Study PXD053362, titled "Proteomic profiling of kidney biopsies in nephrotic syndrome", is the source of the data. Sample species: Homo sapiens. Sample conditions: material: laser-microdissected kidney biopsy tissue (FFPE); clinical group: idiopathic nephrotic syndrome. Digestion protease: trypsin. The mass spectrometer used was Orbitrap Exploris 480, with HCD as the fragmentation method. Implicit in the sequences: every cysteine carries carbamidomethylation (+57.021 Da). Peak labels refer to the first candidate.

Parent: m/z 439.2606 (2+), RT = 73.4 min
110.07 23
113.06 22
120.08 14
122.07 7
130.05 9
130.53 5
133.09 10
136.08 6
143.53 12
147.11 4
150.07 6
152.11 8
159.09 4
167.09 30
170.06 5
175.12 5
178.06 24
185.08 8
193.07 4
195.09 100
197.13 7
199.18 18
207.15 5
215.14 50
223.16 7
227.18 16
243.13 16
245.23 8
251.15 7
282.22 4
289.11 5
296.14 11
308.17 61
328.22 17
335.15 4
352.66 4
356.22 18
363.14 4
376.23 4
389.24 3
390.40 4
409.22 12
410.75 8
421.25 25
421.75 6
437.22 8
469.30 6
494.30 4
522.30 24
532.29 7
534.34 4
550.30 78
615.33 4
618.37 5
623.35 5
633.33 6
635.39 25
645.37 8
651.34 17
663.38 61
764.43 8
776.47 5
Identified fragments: 175.12 = y1 +R, 421.25 = y3 +VF, 522.30 = y4 +T, 635.39 = y5 +I, 243.13 = b2 +EL, 356.22 = b3 +I, 618.37 = y5-NH3, 215.14 = a2, 328.22 = a3, 120.08 = F immonium
Peptide call: ELITVFR
Confidence in the match: 80%
Close rivals: anything else 20%
Observed mass: 876.507 Da